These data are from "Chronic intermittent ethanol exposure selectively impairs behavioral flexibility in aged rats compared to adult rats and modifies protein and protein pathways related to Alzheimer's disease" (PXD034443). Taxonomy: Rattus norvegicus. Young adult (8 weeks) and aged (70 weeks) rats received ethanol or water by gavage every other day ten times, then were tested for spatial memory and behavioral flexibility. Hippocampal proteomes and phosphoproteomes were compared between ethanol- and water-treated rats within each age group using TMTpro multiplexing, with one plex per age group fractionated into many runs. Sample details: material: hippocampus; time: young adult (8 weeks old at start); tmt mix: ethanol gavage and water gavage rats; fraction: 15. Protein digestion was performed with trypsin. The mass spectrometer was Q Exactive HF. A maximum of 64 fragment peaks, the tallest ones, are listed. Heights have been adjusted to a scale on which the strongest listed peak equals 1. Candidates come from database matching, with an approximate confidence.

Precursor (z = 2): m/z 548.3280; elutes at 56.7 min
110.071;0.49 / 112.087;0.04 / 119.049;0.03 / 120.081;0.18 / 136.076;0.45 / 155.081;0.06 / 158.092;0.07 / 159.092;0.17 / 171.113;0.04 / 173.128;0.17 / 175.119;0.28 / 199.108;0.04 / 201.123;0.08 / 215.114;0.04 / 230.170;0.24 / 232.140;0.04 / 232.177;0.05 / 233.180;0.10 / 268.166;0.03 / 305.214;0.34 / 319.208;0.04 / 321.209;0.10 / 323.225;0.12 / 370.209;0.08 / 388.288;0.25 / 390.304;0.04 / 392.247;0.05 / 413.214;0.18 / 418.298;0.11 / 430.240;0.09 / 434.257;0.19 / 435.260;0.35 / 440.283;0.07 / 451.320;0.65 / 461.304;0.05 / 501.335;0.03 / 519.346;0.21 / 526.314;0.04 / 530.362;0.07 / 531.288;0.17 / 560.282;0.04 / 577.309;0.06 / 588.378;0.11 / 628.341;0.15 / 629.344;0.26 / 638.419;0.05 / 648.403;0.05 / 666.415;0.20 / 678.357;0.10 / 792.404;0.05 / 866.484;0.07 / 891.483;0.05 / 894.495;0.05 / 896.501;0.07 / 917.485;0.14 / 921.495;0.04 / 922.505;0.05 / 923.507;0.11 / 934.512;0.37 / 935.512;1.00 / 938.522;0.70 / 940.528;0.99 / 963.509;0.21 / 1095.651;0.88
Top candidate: (tmtpro)-LTFPTGR, 90%
Mods: a TMTpro tag on the N-terminus
Monoisotopic mass: 1094.6409 Da
Mass error: +0.5 ppm
Measured neutral mass: 1094.641 Da
Order not fixed by the main ion series: P4-T5
Ions assigned:
ion	m/z
precursor	1095.651
intact tag	305.214
y1	175.119
b2	519.346
b3	666.415
y4-NH3	413.214
Imm-F	120.081
b1	418.298
y6	678.357
y4	430.240
y1-NH3	158.092
y5	577.309
b3-H2O	648.403
a3	638.419
Imm-R-NH3	112.087
a1	390.304
y2	232.140
y2-NH3	215.114
y5-NH3	560.282
b2-H2O	501.335